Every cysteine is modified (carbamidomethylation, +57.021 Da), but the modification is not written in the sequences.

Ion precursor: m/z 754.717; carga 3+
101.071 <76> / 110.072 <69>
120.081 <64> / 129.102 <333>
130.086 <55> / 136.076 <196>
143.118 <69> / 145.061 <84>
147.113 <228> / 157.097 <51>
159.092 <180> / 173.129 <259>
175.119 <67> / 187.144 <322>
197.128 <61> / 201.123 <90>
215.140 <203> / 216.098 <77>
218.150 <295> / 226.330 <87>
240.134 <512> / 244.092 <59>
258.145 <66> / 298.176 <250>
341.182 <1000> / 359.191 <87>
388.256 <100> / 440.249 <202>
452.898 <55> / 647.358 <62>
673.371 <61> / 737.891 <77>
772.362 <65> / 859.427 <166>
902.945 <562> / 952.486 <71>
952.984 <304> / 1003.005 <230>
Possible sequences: {"(+43.01)-TITVSQDEGVRPSTTMQGLAK": "fairly high"}
Calculated monoisotopic mass: 2261.1322 Da
Ions assigned: 101.07 = immonium Q, 129.10 = y1-H2O, 130.09 = y1-NH3, 145.06 = b1, 147.11 = y1, 157.10 = GV internal, 187.14 = IT-CO internal, 197.13 = IT-H2O internal, 201.12 = y2-NH3, 215.14 = IT internal, 216.10 = SQ internal, 218.15 = y2, 240.13 = b2-H2O, 244.09 = QD internal, 258.15 = b2, 341.18 = b3-H2O, 359.19 = b3, 388.26 = y4, 440.25 = b4-H2O, 647.36 = y6, 673.37 = y13²⁺, 737.89 = y14²⁺, 859.43 = y16²⁺, 902.95 = y17²⁺, 952.49 = y18²⁺, 1003.01 = y19²⁺

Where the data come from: Sample species: Mus musculus. The sample: strain: NIH3T3; material: cell lysate; extract: biotinylated 20(S)-hydroxycholesterol probe pulldown. The sample was digested using trypsin. Method used for fragmentation: HCD.